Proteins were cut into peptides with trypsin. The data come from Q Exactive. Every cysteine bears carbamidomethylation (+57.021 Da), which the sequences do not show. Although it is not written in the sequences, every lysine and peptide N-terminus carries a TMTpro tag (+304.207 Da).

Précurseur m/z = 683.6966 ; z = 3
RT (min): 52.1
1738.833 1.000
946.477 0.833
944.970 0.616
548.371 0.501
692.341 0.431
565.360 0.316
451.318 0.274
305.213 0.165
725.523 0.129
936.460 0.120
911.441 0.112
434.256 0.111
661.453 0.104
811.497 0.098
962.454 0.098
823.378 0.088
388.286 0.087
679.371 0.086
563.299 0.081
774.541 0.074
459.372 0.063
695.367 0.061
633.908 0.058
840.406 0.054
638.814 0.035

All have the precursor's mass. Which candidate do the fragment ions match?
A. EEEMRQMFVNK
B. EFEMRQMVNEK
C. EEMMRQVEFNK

Answer: A, EEEMRQMFVNK. The b and y ions that match come to 8 for A, 2 for B and 4 for C.

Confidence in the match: 99%
Annotated peaks: b3 = 692.34; y2 = 565.36; y1 = 451.32; whole tag = 305.21; b1 = 434.26; y4 = 811.50; b5-NH3 = 962.45; b4 = 823.38; y8++ = 679.37; b2 = 563.30